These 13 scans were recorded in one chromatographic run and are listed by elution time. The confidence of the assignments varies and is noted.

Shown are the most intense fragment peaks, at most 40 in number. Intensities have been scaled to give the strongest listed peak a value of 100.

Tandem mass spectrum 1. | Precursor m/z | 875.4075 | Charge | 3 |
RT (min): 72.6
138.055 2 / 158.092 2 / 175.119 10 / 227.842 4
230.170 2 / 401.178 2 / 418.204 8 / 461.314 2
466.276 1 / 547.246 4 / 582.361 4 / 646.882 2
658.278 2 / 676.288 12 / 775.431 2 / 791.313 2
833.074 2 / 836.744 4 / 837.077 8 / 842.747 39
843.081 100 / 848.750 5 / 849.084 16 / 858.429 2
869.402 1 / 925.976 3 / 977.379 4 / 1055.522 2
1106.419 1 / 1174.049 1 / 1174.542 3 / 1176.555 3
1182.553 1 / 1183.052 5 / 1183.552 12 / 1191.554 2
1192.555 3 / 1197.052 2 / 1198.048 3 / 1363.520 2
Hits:
- [+304.2071]-RK[+304.2071]GSGS[+79.9663]EQEGEDEEGGER	70%
- [+304.2071]-RK[+304.2071]GS[+79.9663]GSEQEGEDEEGGER	30%
Too few site-determining ions to place the modification firmly.
Source protein: RNA polymerase-associated protein CTR9 homolog (CTR9, Q6PD62)
Protein positions: 938-955
Fragment matches under the best match: 843.081 (p-H3PO4^3+ isotope), 842.747 (p-H3PO4^3+), 676.288 (y6), 175.119 (y1), 418.204 (y4), 547.246 (y5), 977.379 (y9), 582.361 (b6-H3PO4^2+), 925.976 (b12-H3PO4^2+), 1176.555 (b17-H3PO4^2+), 158.092 (y1-NH3), 791.313 (y7), 658.278 (y6-H2O), 401.178 (y4-NH3), 775.431 (b9-H3PO4^2+), 1363.520 (y12), 461.314 (b1), 646.882 (b7-H3PO4^2+), 869.402 (p-H2O^3+), 1106.419 (y10)

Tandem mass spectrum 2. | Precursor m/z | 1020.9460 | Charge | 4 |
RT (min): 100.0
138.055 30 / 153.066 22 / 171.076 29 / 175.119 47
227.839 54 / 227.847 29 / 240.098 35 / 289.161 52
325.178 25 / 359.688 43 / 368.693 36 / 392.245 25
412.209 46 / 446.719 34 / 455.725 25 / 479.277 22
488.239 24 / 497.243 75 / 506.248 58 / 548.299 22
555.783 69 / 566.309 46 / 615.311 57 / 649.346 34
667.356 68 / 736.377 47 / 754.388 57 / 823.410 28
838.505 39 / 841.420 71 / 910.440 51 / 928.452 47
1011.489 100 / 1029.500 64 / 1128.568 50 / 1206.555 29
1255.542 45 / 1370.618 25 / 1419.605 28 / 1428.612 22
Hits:
- [+304.2071]-SSSTSSSTVTSSAGSEQQNQS[+79.9663]SSGSES[+79.9663]TDK[+304.2071]GSSR	10%
- [+304.2071]-SSSTSSSTVTSS[+79.9663]AGS[+79.9663]EQQNQSSSGSESTDK[+304.2071]GSSR	5%
- [+304.2071]-SSSTSSSTVTSSAGS[+79.9663]EQQNQS[+79.9663]SSGSESTDK[+304.2071]GSSR	5%
- [+304.2071]-SSSTSSSTVTSSAGSEQQNQS[+79.9663]S[+79.9663]SGSESTDK[+304.2071]GSSR	5%
Too few site-determining ions to place the modification firmly.
Fragment matches under the best match: 1011.489 (b8-H2O), 841.420 (b6), 667.356 (b4), 1029.500 (b8), 754.388 (b5), 910.440 (b7-H2O), 1128.568 (b9), 175.119 (y1), 736.377 (b5-H2O), 928.452 (b7), 566.309 (b3), 838.505 (y5), 649.346 (b4-H2O), 823.410 (b6-H2O), 392.245 (b1), 548.299 (b3-H2O), 479.277 (b2)

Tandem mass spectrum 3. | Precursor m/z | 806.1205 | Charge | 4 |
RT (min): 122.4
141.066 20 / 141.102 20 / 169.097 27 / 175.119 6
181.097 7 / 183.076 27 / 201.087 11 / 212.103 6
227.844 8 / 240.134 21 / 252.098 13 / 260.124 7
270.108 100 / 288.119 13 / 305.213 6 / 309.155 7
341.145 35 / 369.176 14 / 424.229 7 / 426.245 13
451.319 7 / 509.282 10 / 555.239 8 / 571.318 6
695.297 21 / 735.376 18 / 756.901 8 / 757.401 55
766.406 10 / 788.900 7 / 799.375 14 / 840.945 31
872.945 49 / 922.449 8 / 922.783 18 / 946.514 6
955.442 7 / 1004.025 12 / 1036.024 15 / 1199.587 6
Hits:
- [+42.0106]-SASAPAAEGEGT[+79.9663]PTQPASEK[+304.2071]EPEM[+15.9949]PGPR	85%
Modified residues: acetylation on the N-terminus, phosphorylation on T12, a TMTpro tag on K20 and oxidation on M24
Precursor mass error: -0.8 ppm
Source protein: Protein DEK (DEK, P35659)
Protein positions: 2-29
Fragment matches: 270.108 (b3-H2O), 872.945 (y13^2+), 341.145 (b4-H2O), 840.945 (y13-CH4SO^2+), 169.097 (int(AP)), 183.076 (b2-H2O), 240.134 (int(APA)), 141.102 (int(AP-CO)), 735.376 (y7-CH4SO), 1036.024 (y16^2+), 369.176 (int(PAAE)), 799.375 (y7), 288.119 (b3), 426.245 (y4), 1004.025 (y16-CH4SO^2+), 201.087 (b2), 509.282 (y5-CH4SO), 555.239 (int(PAAEGE)), 756.901 (y11-CH4SO^2+), 788.900 (y11^2+), 260.124 (a3), 946.514 (int(PASEK[+304.2071]E)), 305.213 (tag ion), 175.119 (y1)

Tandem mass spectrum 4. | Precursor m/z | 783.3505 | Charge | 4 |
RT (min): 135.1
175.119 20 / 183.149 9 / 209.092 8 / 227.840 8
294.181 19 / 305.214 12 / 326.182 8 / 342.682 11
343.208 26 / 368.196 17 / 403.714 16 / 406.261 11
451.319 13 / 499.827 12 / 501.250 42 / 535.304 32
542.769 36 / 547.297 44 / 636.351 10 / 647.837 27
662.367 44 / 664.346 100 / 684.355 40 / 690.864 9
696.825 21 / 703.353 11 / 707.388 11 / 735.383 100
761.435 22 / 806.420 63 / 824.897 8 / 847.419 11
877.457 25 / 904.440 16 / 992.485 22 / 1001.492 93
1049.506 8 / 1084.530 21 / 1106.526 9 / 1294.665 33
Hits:
- [+304.2071]-TEEAAADGGGGM[+15.9949]QNEPLT[+79.9663]PGYHGFPAR	99%
Modified residues: a TMTpro tag on the N-terminus, oxidation on M12 and phosphorylation on T18
Precursor mass error: -3.0 ppm
Source protein: Isoform 6 of RNA binding protein fox-1 homolog 2 (RBFOX2, O43251-6)
Protein positions: 50-76
Fragment matches: 735.383 (b4), 664.346 (b3), 1001.492 (y9), 806.420 (b5), 547.297 (y5), 501.250 (y9^2+), 684.355 (y6), 542.769 (y10-H3PO4^2+), 1294.665 (y12-H3PO4), 535.304 (b2), 647.837 (y12-H3PO4^2+), 343.208 (y3), 877.457 (b6), 992.485 (b7), 696.825 (y12^2+), 1084.530 (y10-H3PO4), 175.119 (y1), 904.440 (y8), 305.214 (tag ion), 707.388 (a4), 406.261 (b1), 847.419 (y7), 342.682 (y6^2+), 636.351 (a3), 1106.526 (b9), 326.182 (y3-NH3), 1049.506 (b8)

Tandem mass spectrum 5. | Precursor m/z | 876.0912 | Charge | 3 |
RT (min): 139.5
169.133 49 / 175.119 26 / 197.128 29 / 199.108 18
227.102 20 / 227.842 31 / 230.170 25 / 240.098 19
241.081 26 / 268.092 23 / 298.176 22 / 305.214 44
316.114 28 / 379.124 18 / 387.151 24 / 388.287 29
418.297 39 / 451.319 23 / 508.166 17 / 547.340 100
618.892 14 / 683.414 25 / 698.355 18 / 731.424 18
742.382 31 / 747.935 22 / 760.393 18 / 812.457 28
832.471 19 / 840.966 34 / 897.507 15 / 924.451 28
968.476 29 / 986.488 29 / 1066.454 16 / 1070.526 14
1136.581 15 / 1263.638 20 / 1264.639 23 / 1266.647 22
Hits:
- [+304.2071]-LEPSTSTDQPVT[+79.9663]PEPTSQATR	50%
- [+304.2071]-LEPSTSTDQPVTPEPTS[+79.9663]QATR	15%
- [+304.2071]-LEPSTSTDQPVTPEPT[+79.9663]SQATR	10%
- [+304.2071]-LEPSTSTDQPVTPEPTSQAT[+79.9663]R	10%
Too few site-determining ions to place the modification firmly.
Source protein: Mediator of DNA damage checkpoint protein 1 (MDC1, Q14676)
Protein positions: 1414-1434
Fragment matches under the best match: 547.340 (b2), 305.214 (tag ion), 418.297 (b1), 742.382 (y7-H2O), 986.488 (y9), 968.476 (y9-H2O), 175.119 (y1), 1264.639 (b9 isotope), 1263.638 (b9), 832.471 (b5), 760.393 (y7), 731.424 (b4)

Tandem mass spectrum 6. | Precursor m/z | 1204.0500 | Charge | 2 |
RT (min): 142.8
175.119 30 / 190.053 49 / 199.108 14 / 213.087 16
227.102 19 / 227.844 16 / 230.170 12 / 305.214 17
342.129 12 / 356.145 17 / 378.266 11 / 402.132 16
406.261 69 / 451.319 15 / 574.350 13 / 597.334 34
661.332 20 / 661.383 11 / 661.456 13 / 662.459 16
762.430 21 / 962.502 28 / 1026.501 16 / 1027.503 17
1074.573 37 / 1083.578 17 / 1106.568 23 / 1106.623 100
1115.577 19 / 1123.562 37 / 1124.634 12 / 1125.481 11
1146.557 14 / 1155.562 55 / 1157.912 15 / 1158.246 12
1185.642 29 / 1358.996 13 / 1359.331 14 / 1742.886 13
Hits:
- [+304.2071]-TPASTPVSGT[+79.9663]PQAS[+79.9663]PM[+15.9949]IER	45%
- [+304.2071]-TPASTPVS[+79.9663]GTPQAS[+79.9663]PM[+15.9949]IER	40%
Too few site-determining ions to place the modification firmly.
Source protein: BAR/IMD domain-containing adapter protein 2-like 1 (BAIAP2L1, Q9UHR4)
Protein positions: 248-266
Fragment matches under the best match: 406.261 (b1), 597.334 (y5-CH4SO), 175.119 (y1), 1185.642 (b10-H3PO4), 762.430 (b5), 661.332 (y5), 305.214 (tag ion), 1027.503 (y9-H3PO4 isotope), 1026.501 (y9-H3PO4), 574.350 (b3), 378.266 (a1), 661.383 (b4)

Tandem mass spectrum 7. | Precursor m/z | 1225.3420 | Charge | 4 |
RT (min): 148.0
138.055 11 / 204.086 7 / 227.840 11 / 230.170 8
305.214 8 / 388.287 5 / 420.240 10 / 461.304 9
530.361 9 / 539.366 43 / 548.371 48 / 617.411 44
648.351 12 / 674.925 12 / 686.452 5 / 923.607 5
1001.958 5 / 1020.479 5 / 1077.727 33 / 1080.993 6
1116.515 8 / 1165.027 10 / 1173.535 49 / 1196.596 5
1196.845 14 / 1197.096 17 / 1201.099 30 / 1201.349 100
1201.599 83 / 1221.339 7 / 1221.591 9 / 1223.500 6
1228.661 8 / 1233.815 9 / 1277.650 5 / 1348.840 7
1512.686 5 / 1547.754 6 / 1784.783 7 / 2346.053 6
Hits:
- [+304.2071]-DLDENEVERPEEENASANPPS[+79.9663]GIEDETAENGVPK[+304.2071]PK[+304.2071]	60%
- [+304.2071]-DLDENEVERPEEENASANPPSGIEDET[+79.9663]AENGVPK[+304.2071]PK[+304.2071]	30%
Too few site-determining ions to place the modification firmly.
Source protein: Pre-mRNA 3'-end-processing factor FIP1 (FIP1L1, Q6UN15)
Protein positions: 42-77
Fragment matches under the best match: 1173.535 (b18^2+), 548.371 (y2), 617.411 (y6^2+), 539.366 (y4^2+), 1077.727 (y4), 648.351 (b3), 420.240 (b1), 1165.027 (b18-NH3^2+), 1233.815 (y6), 530.361 (y2-H2O), 1116.515 (b17^2+), 305.214 (tag ion), 1080.993 (b16^2+), 2346.053 (b18), 1001.958 (b14^2+), 686.452 (int(GVPK[+304.2071])), 1020.479 (b6)

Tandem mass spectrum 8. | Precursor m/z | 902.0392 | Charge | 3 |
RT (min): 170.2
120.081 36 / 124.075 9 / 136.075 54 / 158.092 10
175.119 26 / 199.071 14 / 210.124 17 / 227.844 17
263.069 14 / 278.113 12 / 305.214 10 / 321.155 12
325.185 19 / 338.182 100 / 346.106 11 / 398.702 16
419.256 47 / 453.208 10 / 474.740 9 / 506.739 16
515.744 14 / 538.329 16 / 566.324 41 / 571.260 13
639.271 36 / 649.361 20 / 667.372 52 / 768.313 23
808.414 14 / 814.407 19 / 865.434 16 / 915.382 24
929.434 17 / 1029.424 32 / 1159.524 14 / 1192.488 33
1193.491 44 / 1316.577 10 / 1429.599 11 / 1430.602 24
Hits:
- [+304.2071]-NFTM[+15.9949]DTESS[+79.9663]VYNFEGEDYR	45%
- [+304.2071]-NFTM[+15.9949]DTES[+79.9663]SVYNFEGEDYR	35%
- [+304.2071]-NFTM[+15.9949]DT[+79.9663]ESSVYNFEGEDYR	15%
Too few site-determining ions to place the modification firmly.
Source protein: SWI/SNF-related matrix-associated actin-dependent regulator of chromatin subfamily A member 5 (SMARCA5, O60264)
Protein positions: 702-720
Fragment matches under the best match: 338.182 (y2), 136.075 (imm(Y)), 667.372 (b3), 419.256 (b1), 1193.491 (y9 isotope), 566.324 (b2), 120.081 (imm(F)), 639.271 (y5), 1192.488 (y9), 1029.424 (y8), 175.119 (y1), 915.382 (y7), 768.313 (y6), 649.361 (b3-H2O), 814.407 (b4), 929.434 (b5), 865.434 (b5-CH4SO), 538.329 (a2), 263.069 (int(M[+15.9949]D)), 1159.524 (b7), 278.113 (int(YN)), 321.155 (y2-NH3), 453.208 (y3), 158.092 (y1-NH3), 305.214 (tag ion)

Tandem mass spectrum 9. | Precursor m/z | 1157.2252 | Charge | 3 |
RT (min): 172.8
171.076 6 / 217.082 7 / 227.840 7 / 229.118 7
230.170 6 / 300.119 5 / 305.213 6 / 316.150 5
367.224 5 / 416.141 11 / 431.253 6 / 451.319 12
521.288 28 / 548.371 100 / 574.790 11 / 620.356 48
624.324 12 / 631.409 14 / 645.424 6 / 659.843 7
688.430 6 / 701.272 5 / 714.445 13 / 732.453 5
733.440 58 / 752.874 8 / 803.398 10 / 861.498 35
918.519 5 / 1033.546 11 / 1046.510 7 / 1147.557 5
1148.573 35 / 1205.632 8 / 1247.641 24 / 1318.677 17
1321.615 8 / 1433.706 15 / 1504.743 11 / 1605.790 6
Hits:
- [+304.2071]-TDVIQGDDVADATSEVEVSSTSETT[+79.9663]PK[+304.2071]	98%
Modified residues: a TMTpro tag on the N-terminus, phosphorylation on T25 and a TMTpro tag on K27
Precursor mass error: +0.2 ppm
Source protein: E3 SUMO-protein ligase RanBP2 (RANBP2, P49792)
Protein positions: 2480-2506
Fragment matches: 548.371 (y2), 733.440 (b4), 620.356 (b3), 861.498 (b5), 1148.573 (b8), 521.288 (b2), 1247.641 (b9), 1318.677 (b10), 1433.706 (b11), 631.409 (y3-H3PO4), 451.319 (y1), 1033.546 (b7), 1504.743 (b12), 416.141 (int(QGDD)), 1321.615 (y9), 217.082 (int(SE)), 1046.510 (y6), 229.118 (int(EV)), 431.253 (y5-H3PO4^2+), 1605.790 (b13), 305.213 (tag ion), 1147.557 (y7), 918.519 (b6), 316.150 (int(SEV)), 732.453 (y4-H3PO4)

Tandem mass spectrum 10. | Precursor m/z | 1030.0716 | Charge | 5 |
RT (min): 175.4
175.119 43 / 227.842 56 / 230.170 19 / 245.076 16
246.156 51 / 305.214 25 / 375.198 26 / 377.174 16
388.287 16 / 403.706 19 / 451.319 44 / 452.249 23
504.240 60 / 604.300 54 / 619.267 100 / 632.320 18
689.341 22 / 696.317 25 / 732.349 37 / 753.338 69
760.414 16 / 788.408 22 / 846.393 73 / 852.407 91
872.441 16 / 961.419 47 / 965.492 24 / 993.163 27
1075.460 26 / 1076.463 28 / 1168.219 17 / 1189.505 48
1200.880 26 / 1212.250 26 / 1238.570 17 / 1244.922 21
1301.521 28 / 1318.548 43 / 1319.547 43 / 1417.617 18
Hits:
- [+304.2071]-M[+15.9949]ENGVLGNALEGVHVEEEEGEK[+304.2071]TEDES[+79.9663]LVENNDNIDEEAR	70%
- [+304.2071]-M[+15.9949]ENGVLGNALEGVHVEEEEGEK[+304.2071]T[+79.9663]EDESLVENNDNIDEEAR	20%
Too few site-determining ions to place the modification firmly.
Source protein: Nuclear autoantigenic sperm protein (NASP, P49321)
Protein positions: 101-140
Fragment matches under the best match: 619.267 (y5), 846.393 (y7), 504.240 (y4), 246.156 (y2), 1189.505 (y10), 961.419 (y8), 175.119 (y1), 1319.547 (y11 isotope), 1318.548 (y11), 732.349 (y6), 1076.463 (y9 isotope), 1301.521 (y11-NH3), 375.198 (y3), 1075.460 (y9), 305.214 (tag ion), 452.249 (b1), 1417.617 (y12), 245.076 (int(ED))

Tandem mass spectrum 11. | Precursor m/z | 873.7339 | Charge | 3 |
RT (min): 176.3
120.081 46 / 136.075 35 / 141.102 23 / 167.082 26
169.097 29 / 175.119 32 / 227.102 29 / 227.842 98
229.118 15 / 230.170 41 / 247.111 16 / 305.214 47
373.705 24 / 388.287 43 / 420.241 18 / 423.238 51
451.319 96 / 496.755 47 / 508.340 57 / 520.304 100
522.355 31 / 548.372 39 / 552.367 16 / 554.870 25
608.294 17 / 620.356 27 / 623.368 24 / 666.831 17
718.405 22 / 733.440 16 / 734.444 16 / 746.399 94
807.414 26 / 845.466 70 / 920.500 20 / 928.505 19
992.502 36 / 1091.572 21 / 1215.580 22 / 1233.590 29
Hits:
- [+304.2071]-TNPEVM[+15.9949]VVES[+79.9663]DLS[+79.9663]DDGK[+304.2071]	99%
Modified residues: a TMTpro tag on the N-terminus, oxidation on M6, phosphorylation on S10, phosphorylation on S13 and a TMTpro tag on K17
Precursor mass error: +3.0 ppm
Source protein: Cell division cycle-associated 7-like protein (CDCA7L, Q96GN5)
Protein positions: 96-112
Fragment matches: 520.304 (b2), 451.319 (y1), 746.399 (b4), 845.466 (b5), 508.340 (y2), 305.214 (tag ion), 992.502 (b6), 807.414 (y5-H3PO4), 623.368 (y3), 718.405 (a4), 1091.572 (b7), 920.500 (y6-H3PO4), 928.505 (b6-CH4SO)

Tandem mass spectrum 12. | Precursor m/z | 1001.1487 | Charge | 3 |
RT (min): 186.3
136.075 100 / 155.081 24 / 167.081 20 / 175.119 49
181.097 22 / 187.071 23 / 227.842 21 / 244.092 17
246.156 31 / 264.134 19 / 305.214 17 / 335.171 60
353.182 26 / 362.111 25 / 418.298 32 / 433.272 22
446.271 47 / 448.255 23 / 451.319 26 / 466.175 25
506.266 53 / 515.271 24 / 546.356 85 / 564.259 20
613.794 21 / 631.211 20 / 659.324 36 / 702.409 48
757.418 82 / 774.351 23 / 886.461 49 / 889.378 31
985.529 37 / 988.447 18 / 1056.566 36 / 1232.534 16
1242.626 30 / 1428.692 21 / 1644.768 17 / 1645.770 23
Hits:
- [+304.2071]-IQSS[+79.9663]PM[+15.9949]TVISEGEGEAVEPVDSIAR	80%
- [+304.2071]-IQS[+79.9663]SPM[+15.9949]TVISEGEGEAVEPVDSIAR	15%
Too few site-determining ions to place the modification firmly.
Source protein: NHS-like protein 1 (NHSL1, Q5SYE7)
Protein positions: 1521-1545
Fragment matches under the best match: 546.356 (b2), 757.418 (y7), 886.461 (y8), 175.119 (y1), 702.409 (b4-H3PO4), 446.271 (y4), 985.529 (y9), 1056.566 (y10), 418.298 (b1), 246.156 (y2), 1242.626 (y12), 187.071 (int(EG)), 1645.770 (y16 isotope), 1428.692 (y14), 305.214 (tag ion), 1644.768 (y16), 244.092 (int(GEG))

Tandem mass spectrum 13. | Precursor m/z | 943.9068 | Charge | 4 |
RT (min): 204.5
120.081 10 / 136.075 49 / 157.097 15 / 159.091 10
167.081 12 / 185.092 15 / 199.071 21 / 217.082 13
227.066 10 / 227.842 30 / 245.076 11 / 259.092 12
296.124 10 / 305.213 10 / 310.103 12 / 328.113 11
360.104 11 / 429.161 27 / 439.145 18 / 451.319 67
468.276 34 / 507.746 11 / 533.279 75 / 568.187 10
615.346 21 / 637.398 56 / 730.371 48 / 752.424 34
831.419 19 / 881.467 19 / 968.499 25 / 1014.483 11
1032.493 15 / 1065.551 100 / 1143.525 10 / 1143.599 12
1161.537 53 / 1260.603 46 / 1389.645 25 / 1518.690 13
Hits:
- [+304.2071]-YFDTNSEVEEES[+79.9663]EEDEDYIPSEDWK[+304.2071]	95%
Modified residues: a TMTpro tag on the N-terminus, phosphorylation on S12 and a TMTpro tag on K25
Precursor mass error: -0.8 ppm
Source protein: Mesoderm induction early response protein 1 (MIER1, Q8N108)
Protein positions: 155-179
Fragment matches: 1065.551 (y6), 533.279 (y6^2+), 451.319 (y1), 637.398 (y2), 1161.537 (b7), 136.075 (imm(Y)), 730.371 (b3), 1260.603 (b8), 468.276 (b1), 752.424 (y3), 429.161 (int(PSED)), 968.499 (y5), 1389.645 (b9), 615.346 (b2), 199.071 (int(DT-H2O)), 831.419 (b4), 881.467 (y4), 157.097 (int(PS-CO)), 185.092 (int(PS)), 1032.493 (b6), 217.082 (int(DT)), 1518.690 (b10), 167.081 (int(PS-H2O)), 259.092 (int(EE)), 245.076 (int(ED)), 360.104 (int(DED)), 1014.483 (b6-H2O), 305.213 (tag ion), 1143.525 (b7-H2O), 227.066 (int(ED-H2O)), 120.081 (imm(F)), 159.091 (imm(W))

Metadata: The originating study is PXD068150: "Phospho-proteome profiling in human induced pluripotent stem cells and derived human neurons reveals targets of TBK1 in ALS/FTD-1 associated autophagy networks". Source organism: Homo sapiens. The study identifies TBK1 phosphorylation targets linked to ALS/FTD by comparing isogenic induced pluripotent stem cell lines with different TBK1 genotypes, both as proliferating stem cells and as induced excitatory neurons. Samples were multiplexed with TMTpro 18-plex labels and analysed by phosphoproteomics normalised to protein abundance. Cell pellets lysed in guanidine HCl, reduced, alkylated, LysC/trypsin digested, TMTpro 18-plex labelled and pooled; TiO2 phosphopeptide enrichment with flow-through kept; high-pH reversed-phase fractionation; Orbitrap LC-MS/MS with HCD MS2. Recorded for this sample: method: TMTpro 18-plex, Orbitrap HCD MS2. Protease for the digest: trypsin. Fragmentation: HCD.